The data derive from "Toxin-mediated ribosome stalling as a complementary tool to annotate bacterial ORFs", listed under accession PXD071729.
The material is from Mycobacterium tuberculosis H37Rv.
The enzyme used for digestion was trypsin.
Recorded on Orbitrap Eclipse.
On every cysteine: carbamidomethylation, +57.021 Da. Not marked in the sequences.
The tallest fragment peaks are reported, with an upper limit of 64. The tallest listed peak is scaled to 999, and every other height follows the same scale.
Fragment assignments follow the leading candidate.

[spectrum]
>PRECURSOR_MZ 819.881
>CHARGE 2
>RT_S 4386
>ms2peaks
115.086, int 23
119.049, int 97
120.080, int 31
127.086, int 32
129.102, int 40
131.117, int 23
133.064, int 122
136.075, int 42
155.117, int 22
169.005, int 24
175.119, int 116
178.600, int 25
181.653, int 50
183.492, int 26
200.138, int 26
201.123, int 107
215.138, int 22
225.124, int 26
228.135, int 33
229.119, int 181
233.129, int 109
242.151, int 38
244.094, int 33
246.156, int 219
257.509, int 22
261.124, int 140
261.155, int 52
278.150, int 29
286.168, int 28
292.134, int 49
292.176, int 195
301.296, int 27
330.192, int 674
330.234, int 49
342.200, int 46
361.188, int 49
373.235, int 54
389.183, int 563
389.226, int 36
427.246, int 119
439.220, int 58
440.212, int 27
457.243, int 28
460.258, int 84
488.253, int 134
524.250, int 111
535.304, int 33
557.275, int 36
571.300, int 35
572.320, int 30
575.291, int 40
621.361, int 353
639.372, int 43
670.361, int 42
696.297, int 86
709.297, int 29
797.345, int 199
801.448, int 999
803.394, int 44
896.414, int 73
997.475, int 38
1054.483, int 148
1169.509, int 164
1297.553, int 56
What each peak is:
175.119  y(1)
246.156  y(2)
361.188  y(3)
524.250  y(4)
696.297  y(6)
797.345  y(7)
896.414  y(8)
997.475  y(9)
1054.483  y(10)
1169.509  y(11)
1297.553  y(12)
229.119  b(2)
342.200  b(3)
201.123  a(2)
136.075  Imm-Y
Hits: {"VELQDGTVTGDYDAR": 0.99}
Elemental formula: C68H107N19O28; Theoretical neutral mass: 1637.7533 Da; Bond coverage: 12 of 14; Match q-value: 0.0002; Species: Mycobacterium tuberculosis; Neutral mass: 1637.747 Da